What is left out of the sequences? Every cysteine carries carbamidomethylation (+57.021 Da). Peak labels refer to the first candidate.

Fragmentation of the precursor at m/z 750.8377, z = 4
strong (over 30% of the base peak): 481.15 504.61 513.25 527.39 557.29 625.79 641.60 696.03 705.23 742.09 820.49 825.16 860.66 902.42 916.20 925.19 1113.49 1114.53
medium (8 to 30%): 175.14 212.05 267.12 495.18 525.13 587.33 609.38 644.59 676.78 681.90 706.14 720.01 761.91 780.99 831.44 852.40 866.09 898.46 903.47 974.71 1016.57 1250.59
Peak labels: y1+ 175.14 | y5+ 587.33 | y7+ 831.44 | y8+ 902.42 | y9+ 1016.57 | y10+ 1113.49 | y10++ 557.29 | y11+ 1250.59 | y11++ 625.79 | y15++ 825.16 | y16++ 860.66 | y17++ 925.19 | y18++ 974.71 | y19+++ 696.03 | y23+++ 820.49 | y24+++ 866.09 | b9++ 527.39 | b11++ 641.60 | b12++ 676.78 | b13++ 705.23 | b14++ 761.91 | b4-H2O+ 525.13 | y8+ iso1 903.47 | y10+ iso1 1114.53
Best hit: M[Oxidation]EEHTQGSHVEAGIVEHPNAEDFGHAR
Chance of being right: 99%
Mods: oxidation on M1
Backbone bonds with an ion: 16 of 26
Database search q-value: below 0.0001
Protein match: Trehalose synthase/amylase TreS (treS, A0R6E0)
Organism: Mycolicibacterium smegmatis
Order not fixed by the main ion series: M1-E3, T5-S8, V15-E16, E21-D22, F23-A26

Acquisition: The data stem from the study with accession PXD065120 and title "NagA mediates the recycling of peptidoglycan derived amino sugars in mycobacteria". Organism: Mycolicibacterium smegmatis. The digestion used trypsin. Spectrometer: Orbitrap Fusion. MS2 resolution: low (0.5 m/z tolerance).